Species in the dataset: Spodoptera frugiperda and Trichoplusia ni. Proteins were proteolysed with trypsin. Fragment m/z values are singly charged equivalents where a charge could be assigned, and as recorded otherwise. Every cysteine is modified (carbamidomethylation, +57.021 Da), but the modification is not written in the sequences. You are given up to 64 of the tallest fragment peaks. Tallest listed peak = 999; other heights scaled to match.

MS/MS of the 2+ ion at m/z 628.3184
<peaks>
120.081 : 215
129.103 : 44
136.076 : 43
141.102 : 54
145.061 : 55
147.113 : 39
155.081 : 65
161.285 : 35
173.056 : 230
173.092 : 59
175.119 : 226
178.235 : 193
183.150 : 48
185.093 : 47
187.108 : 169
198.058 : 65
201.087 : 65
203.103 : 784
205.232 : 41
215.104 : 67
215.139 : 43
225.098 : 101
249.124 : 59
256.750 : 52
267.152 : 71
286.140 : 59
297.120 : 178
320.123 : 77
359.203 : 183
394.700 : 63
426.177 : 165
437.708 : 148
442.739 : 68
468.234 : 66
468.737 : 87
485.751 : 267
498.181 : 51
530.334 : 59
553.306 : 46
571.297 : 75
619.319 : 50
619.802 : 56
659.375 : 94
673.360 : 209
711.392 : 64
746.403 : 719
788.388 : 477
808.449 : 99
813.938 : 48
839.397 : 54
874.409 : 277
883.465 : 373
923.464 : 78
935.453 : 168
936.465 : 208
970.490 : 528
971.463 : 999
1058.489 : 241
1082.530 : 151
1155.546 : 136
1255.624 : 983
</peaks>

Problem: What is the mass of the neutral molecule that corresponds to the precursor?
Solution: 1254.622 Da, found by subtracting 1.00728 from the m/z and multiplying the difference by 2.

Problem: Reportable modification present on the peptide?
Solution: Negative.

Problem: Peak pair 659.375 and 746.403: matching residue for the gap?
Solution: gap=87.028; residue=serine (S); residue mass=87.032

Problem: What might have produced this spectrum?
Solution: DGISHSEILER, 99%

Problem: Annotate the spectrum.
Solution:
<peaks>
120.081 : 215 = ?
129.103 : 44 = ?
136.076 : 43 = ?
141.102 : 54 = ?
145.061 : 55 = a2
147.113 : 39 = ?
155.081 : 65 = ?
161.285 : 35 = ?
173.056 : 230 = b2
173.092 : 59 = ?
175.119 : 226 = y1
178.235 : 193 = ?
183.150 : 48 = ?
185.093 : 47 = ?
187.108 : 169 = ?
198.058 : 65 = ?
201.087 : 65 = ?
203.103 : 784 = ?
205.232 : 41 = ?
215.104 : 67 = ?
215.139 : 43 = ?
225.098 : 101 = ?
249.124 : 59 = ?
256.750 : 52 = ?
267.152 : 71 = ?
286.140 : 59 = b3
297.120 : 178 = ?
320.123 : 77 = ?
359.203 : 183 = ?
394.700 : 63 = ?
426.177 : 165 = ?
437.708 : 148 = ?
442.739 : 68 = ?
468.234 : 66 = ?
468.737 : 87 = ?
485.751 : 267 = y8^2+
498.181 : 51 = ?
530.334 : 59 = y4
553.306 : 46 = ?
571.297 : 75 = ?
619.319 : 50 = precursor-18^2+
619.802 : 56 = precursor-17^2+
659.375 : 94 = y5
673.360 : 209 = ?
711.392 : 64 = ?
746.403 : 719 = y6
788.388 : 477 = ?
808.449 : 99 = ?
813.938 : 48 = ?
839.397 : 54 = b8
874.409 : 277 = ?
883.465 : 373 = y7
923.464 : 78 = ?
935.453 : 168 = ?
936.465 : 208 = ?
970.490 : 528 = y8
971.463 : 999 = ?
1058.489 : 241 = ?
1082.530 : 151 = ?
1155.546 : 136 = ?
1255.624 : 983 = precursor
</peaks>

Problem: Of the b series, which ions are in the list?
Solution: b2, b3 and b8.

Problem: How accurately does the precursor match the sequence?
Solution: Referenced to the computed m/z of 628.3175, the error is +1.4 ppm.

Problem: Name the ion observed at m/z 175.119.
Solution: m/z: 175.119 | Ion: y1 | Description: the last residue (R), charge 1+